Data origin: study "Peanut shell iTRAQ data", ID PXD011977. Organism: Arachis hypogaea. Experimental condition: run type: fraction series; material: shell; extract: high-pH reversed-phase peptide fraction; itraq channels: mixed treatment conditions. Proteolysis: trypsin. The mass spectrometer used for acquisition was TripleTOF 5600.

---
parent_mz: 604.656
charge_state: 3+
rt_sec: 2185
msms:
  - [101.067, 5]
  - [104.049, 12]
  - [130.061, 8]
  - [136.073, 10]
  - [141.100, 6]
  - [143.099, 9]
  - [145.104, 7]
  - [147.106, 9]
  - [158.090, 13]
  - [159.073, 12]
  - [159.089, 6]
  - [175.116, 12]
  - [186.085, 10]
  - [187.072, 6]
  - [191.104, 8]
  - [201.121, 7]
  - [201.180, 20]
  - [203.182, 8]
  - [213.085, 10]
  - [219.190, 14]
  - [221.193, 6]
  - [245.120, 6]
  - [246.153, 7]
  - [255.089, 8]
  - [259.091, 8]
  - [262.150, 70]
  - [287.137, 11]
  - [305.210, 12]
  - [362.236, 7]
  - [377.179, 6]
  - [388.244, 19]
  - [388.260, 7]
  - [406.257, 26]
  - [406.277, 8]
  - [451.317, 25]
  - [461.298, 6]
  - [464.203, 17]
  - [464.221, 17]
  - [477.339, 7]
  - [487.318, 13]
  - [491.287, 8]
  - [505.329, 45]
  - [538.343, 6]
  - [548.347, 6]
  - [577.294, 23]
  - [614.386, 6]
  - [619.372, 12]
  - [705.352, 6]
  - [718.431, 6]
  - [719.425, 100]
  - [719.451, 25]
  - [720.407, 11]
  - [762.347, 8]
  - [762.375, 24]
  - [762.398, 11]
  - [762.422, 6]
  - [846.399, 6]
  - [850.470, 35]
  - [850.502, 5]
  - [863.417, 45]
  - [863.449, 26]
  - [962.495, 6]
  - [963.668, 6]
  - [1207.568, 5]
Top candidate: (itraq8)-TVVDMVTGQLSDSR (prob. 99%)
Molecular formula: C68[13C]7H130N21[15N]O27S; Intensity explained: 53%; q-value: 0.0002; Protein match: Splicing factor 3B subunit (Ahy_A09g041801, A0A445BDU9); Observed mass: 1810.946 Da; Stretches of unproven order: V3-D4
What each peak is: y1-17 = 158.090; y1 = 175.116; y2-17 = 245.120; y2 = 262.150; internal TGQ = 287.137; whole tag = 305.210; y3 = 377.179; b1 = 406.257; y4 = 464.203; a2 = 477.339; b2-18 = 487.318; b2 = 505.329; y5 = 577.294; y6 = 705.352; b4 = 719.425; y7 = 762.375; y8-17 = 846.399; b5 = 850.470; y8 = 863.417; y9 = 962.495